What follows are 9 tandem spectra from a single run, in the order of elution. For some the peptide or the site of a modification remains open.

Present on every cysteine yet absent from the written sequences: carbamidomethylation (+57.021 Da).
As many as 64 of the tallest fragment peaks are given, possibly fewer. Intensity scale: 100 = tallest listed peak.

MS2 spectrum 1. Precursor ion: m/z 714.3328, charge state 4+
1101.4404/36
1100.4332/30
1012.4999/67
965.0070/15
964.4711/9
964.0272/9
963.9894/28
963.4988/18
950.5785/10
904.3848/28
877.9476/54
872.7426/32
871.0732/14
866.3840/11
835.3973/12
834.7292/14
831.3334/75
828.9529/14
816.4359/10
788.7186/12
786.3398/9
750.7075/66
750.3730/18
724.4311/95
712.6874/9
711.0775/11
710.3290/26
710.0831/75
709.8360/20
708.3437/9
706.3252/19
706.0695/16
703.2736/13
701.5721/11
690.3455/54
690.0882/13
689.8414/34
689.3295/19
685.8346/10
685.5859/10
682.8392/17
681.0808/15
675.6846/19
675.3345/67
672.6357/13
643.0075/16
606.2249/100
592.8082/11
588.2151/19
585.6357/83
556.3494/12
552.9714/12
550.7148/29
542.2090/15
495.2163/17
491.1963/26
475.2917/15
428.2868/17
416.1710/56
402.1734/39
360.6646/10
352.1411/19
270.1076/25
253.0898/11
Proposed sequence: THN(deam)HDPQPGDPNSRPSS(ph)PKPAQPALK (confidence 70%)
What each peak is: {"int. HN(deam)": 253.0898, "int. PGD": 270.1076, "b6^2": 352.1411, "b7^2": 416.1710, "y4": 428.2868, "y9^2": 475.2917, "b4": 491.1963, "int. PQPGD": 495.2163, "b10-NH3^2": 542.2090, "b10^2": 550.7148, "y5": 556.3494, "y16^3": 585.6357, "b5-H2O": 588.2151, "b5": 606.2249, "y19^3": 675.3345, "p-H3PO4^4": 689.8414, "p-H3PO4^4 iso1": 690.0882, "b6": 703.2736, "p-H2O^4": 709.8360, "p-NH3^4": 710.0831, "p-NH3^4 iso1": 710.3290, "y7": 724.4311, "y21^3": 750.3730, "y22^3": 788.7186, "y16-H3PO4^2": 828.9529, "b7": 831.3334, "y24^3": 872.7426, "y16^2": 877.9476, "b17-H3PO4^2": 904.3848, "y19-H3PO4^2": 963.4988, "y19^2": 1012.4999, "b10": 1100.4332, "b10 iso1": 1101.4404}

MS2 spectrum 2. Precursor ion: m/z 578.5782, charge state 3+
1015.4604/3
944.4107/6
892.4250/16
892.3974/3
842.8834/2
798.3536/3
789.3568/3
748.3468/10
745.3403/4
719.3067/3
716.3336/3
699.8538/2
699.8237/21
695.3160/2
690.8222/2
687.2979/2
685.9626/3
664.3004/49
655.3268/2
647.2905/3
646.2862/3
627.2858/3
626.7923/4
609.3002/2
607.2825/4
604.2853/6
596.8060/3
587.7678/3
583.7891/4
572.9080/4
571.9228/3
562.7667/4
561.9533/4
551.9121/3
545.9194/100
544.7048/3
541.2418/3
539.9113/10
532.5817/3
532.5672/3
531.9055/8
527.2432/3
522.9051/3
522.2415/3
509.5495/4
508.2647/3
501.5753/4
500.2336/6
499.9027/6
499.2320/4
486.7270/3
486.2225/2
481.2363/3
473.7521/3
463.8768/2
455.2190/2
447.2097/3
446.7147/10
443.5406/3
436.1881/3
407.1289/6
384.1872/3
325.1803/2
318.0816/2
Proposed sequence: AS(ph)PAPGSGHPEGPGAHLD (confidence 99%)
What each peak is: {"b3-H2O": 318.0816, "y3": 384.1872, "b4": 407.1289, "y9^2": 446.7147, "y4": 455.2190, "y16^3": 499.2320, "p-H3PO4^3": 545.9194, "b13-H3PO4^2": 562.7667, "p-NH3^3": 572.9080, "b8-H3PO4": 607.2825, "y6": 609.3002, "b15-H3PO4^2": 626.7923, "y14^2": 664.3004, "y15-H2O^2": 690.8222, "b16-H3PO4^2": 695.3160, "y15^2": 699.8237, "y16^2": 748.3468, "y9": 892.4250}

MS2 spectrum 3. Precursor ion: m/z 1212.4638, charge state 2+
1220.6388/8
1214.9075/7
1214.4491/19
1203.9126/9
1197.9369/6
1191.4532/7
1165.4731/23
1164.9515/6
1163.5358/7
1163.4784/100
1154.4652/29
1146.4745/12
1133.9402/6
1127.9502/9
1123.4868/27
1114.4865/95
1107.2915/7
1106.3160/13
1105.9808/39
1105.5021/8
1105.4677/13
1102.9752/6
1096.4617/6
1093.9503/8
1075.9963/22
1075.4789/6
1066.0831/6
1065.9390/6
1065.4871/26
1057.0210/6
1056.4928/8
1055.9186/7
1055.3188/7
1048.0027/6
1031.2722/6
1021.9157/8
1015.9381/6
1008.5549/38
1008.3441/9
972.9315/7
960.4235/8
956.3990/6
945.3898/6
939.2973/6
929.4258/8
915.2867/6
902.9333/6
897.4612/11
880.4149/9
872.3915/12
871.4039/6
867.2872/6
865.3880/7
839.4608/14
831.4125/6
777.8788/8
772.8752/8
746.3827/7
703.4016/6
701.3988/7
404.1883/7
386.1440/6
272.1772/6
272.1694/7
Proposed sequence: T(ph)NSS(ph)DSERS(ph)PDLGHSTQIPR (confidence 20%); or T(ph)NS(ph)SDSERS(ph)PDLGHSTQIPR (confidence 15%); or TNS(ph)S(ph)DSERS(ph)PDLGHSTQIPR (confidence 10%); or T(ph)NSSDS(ph)ERS(ph)PDLGHSTQIPR (confidence 10%)
The doubt is over which residue is modified.
What each peak is (top candidate): {"y2": 272.1694, "y6": 701.3988, "y15-H3PO4^2": 831.4125, "y15-H2O^2": 871.4039, "y15^2": 880.4149, "y16-NH3^2": 929.4258, "y9": 1008.5549, "y18-H3PO4^2": 1015.9381, "y18-H2O^2": 1055.9186, "b9-H3PO4": 1106.3160, "p-H3PO4^2": 1163.4784, "y11": 1220.6388}

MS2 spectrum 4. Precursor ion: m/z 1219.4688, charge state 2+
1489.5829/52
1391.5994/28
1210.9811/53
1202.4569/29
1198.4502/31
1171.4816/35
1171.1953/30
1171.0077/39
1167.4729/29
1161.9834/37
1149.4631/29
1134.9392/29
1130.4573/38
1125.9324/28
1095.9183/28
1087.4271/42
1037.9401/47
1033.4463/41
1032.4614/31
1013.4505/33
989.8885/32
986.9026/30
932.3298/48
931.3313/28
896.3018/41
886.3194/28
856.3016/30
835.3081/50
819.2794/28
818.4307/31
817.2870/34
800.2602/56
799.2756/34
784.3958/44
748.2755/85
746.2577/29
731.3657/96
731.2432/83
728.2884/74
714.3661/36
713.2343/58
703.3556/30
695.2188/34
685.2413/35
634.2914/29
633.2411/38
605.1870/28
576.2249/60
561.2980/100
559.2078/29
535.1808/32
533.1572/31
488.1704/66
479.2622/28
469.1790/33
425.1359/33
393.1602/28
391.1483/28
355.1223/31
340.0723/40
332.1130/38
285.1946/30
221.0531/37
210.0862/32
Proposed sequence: SSTDANGDSNPFDDDATS(ph)GTEVR (confidence 70%); or SSTDANGDSNPFDDDAT(ph)SGTEVR (confidence 10%); or SSTDANGDSNPFDDDATSGT(ph)EVR (confidence 5%)
The doubt is over which residue is modified.
What each peak is (top candidate): {"b4": 391.1483, "b6-NH3": 559.2078, "y5": 561.2980, "b6": 576.2249, "b7": 633.2411, "y6": 728.2884, "b8-NH3": 731.2432, "y7-H3PO4": 731.3657, "b8": 748.2755, "b9-H2O": 817.2870, "b9": 835.3081, "b10-H2O": 931.3313, "b10-NH3": 932.3298, "y10-H3PO4": 1032.4614, "y13-H3PO4": 1391.5994, "y13": 1489.5829}

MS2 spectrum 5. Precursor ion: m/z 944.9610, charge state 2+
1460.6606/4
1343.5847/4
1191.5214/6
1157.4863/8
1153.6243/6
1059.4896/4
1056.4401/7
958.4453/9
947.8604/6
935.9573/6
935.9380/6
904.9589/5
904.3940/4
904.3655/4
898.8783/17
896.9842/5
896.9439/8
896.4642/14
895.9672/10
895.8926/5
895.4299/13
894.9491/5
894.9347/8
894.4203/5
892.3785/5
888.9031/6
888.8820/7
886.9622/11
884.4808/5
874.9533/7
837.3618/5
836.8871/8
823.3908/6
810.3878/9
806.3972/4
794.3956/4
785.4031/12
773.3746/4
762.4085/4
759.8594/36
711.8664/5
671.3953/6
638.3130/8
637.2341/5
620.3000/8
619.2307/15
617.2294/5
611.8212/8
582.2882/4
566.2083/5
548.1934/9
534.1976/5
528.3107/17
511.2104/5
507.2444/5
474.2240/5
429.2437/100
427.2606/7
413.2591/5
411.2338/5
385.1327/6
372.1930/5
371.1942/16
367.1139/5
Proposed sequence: TPATPTS(ph)PATVDAAVPGAGK (confidence 90%)
What each peak is: {"b4": 371.1942, "y5": 429.2437, "y6": 528.3107, "int. PTS(ph)PA": 534.1976, "y14-H3PO4^2": 611.8212, "b7-H3PO4": 638.3130, "y16^2": 759.8594, "y9": 785.4031, "b9-H3PO4": 806.3972, "y17^2": 810.3878, "y18-H2O^2": 836.8871, "y10": 884.4808, "y19^2": 894.4203, "p-H3PO4^2": 895.9672, "p-H3PO4^2 iso1": 896.4642, "b9": 904.3940, "p-H2O^2": 935.9573, "y13": 1153.6243, "b14-H2O": 1343.5847, "b15": 1460.6606}

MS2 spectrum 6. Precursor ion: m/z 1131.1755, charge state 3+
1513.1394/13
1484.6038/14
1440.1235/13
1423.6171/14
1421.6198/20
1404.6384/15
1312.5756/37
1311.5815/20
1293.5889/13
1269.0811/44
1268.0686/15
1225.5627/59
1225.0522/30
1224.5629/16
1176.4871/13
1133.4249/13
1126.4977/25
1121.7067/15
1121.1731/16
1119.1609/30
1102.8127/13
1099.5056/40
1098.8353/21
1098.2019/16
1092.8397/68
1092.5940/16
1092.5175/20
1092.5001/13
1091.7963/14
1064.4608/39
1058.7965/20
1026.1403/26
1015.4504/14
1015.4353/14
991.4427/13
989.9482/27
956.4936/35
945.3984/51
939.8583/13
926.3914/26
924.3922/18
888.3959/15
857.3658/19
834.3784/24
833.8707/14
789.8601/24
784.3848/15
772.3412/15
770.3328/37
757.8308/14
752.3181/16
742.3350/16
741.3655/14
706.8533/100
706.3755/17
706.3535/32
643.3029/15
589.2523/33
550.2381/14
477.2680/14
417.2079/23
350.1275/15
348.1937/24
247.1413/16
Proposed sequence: TVFSN(deam)GYSSPSMRPDVSS(ph)PPSSSSTATTGPPPK (confidence 75%)
What each peak is: {"b3": 348.1937, "b4-H2O": 417.2079, "b6-H2O": 589.2523, "y15^2": 706.3535, "a7": 742.3350, "b7-H2O": 752.3181, "b7": 770.3328, "y17-H3PO4^2": 784.3848, "y16^2": 789.8601, "b8": 857.3658, "b9-H2O": 926.3914, "y10": 956.4936, "y30^3": 1015.4353, "y31^3": 1064.4608, "y24^2": 1224.5629, "y25^2": 1268.0686, "y26^2": 1311.5815, "y28^2": 1421.6198, "b28-H2O^2": 1440.1235}

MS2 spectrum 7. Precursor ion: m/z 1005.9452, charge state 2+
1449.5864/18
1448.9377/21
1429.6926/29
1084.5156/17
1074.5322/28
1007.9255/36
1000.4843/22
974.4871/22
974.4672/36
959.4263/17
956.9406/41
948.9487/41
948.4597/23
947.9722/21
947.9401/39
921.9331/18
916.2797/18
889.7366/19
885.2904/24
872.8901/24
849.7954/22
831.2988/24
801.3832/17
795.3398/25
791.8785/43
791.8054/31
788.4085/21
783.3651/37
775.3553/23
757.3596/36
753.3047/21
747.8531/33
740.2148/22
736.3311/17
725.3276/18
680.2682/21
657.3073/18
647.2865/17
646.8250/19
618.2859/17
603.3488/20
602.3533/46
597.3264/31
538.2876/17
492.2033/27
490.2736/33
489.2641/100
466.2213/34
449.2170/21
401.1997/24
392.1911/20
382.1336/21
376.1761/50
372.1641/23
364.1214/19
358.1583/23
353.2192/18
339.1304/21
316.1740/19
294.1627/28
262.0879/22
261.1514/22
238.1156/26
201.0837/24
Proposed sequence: AELST(ph)PDGSVADGEILDNK (confidence 90%); or AELS(ph)TPDGSVADGEILDNK (confidence 5%)
The doubt is over which residue is modified.
What each peak is (top candidate): {"b2": 201.0837, "y2": 261.1514, "int. LST(ph)-H2O": 364.1214, "y3": 376.1761, "int. LST(ph)": 382.1336, "b4": 401.1997, "y4": 489.2641, "y5": 602.3533, "y7": 788.4085, "p-H3PO4^2": 956.9406, "y9": 974.4871, "y14": 1429.6926}

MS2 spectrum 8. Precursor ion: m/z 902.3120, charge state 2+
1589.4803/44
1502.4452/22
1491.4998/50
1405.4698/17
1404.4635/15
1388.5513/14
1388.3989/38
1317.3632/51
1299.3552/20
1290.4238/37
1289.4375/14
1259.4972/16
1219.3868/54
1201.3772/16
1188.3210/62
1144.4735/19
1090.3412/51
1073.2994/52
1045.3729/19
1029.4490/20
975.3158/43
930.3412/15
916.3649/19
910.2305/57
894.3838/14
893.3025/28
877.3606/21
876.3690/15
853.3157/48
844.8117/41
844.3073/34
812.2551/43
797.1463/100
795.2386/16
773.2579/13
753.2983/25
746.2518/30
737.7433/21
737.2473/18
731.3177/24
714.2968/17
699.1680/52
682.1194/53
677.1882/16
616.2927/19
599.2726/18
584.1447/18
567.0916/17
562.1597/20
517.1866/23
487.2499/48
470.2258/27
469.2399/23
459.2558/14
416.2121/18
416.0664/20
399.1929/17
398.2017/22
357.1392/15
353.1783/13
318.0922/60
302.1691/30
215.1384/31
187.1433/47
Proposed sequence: unassigned

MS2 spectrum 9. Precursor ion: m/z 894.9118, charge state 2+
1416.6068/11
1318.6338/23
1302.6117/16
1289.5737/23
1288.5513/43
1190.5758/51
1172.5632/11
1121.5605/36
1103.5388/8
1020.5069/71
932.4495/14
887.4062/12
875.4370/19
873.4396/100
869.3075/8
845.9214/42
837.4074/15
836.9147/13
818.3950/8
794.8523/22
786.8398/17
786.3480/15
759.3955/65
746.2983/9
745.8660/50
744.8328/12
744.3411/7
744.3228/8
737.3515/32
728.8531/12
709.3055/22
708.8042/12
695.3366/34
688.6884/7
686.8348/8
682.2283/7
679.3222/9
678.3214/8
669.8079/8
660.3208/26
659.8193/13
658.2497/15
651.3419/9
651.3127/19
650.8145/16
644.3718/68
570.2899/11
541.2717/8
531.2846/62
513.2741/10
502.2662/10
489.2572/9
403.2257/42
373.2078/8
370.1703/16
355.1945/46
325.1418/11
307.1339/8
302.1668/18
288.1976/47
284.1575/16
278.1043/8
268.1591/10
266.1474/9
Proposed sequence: SITAQS(ph)TFNDLQDLR (confidence 95%)
What each peak is: {"b3-H2O": 284.1575, "y2": 288.1976, "b3": 302.1668, "b4-H2O": 355.1945, "b4": 373.2078, "y3": 403.2257, "y4-H2O": 513.2741, "y4": 531.2846, "b6-H3PO4": 570.2899, "y5": 644.3718, "y11-H3PO4^2": 659.8193, "y12-H3PO4^2": 695.3366, "y11^2": 708.8042, "y12^2": 744.3228, "y13-H3PO4^2": 745.8660, "y6": 759.3955, "y13-NH3^2": 786.3480, "y13^2": 794.8523, "b8-H3PO4": 818.3950, "p-H3PO4^2": 845.9214, "y7": 873.4396, "b9-H3PO4": 932.4495, "y8": 1020.5069, "y9-H2O": 1103.5388, "y9": 1121.5605, "y10-H3PO4": 1190.5758, "y10": 1288.5513, "y11-H3PO4": 1318.6338, "y11": 1416.6068}

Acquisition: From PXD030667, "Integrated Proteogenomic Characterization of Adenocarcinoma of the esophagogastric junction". The material is from Homo sapiens. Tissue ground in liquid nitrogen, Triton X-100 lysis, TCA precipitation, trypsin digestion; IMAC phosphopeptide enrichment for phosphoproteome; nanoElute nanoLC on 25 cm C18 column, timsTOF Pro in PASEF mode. Digestion was done with trypsin.